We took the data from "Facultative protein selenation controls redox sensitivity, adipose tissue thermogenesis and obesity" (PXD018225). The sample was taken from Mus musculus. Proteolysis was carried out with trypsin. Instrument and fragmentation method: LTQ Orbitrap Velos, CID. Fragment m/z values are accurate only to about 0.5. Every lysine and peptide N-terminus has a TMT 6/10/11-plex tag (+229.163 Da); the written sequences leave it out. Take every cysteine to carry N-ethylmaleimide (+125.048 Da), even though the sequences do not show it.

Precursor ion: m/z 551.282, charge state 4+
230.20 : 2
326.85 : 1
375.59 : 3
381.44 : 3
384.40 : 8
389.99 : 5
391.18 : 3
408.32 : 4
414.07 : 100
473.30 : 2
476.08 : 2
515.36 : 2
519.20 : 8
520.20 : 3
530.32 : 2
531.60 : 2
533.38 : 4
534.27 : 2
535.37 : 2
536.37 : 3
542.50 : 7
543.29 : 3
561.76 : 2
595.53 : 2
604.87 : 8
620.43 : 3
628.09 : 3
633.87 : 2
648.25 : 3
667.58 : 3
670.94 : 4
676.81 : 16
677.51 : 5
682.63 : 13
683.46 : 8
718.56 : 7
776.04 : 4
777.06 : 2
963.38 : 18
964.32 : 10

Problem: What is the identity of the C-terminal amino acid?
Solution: R, that is, arginine.

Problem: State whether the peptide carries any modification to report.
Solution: No modifications to list.

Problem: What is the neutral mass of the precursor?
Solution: The neutral mass is 2201.099 Da, from (m/z − 1.00728) × 4.

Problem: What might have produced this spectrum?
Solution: ERHDKDWEQESER
Confidence: 99%
Lower-ranked matches: none close

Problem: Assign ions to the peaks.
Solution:
| m/z | ion |
|---|---|
| 384.40 | b4^2 |
| 414.07 | b6^3 |
| 519.20 | b8^3 |
| 604.87 | b10^3 |
| 620.43 | b6^2 |
| 648.25 | y5 |
| 676.81 | b12^3 |
| 718.56 | y9^2 |
| 776.04 | y10^2 |
| 963.38 | y7 |
| 964.32 | y7 iso1 |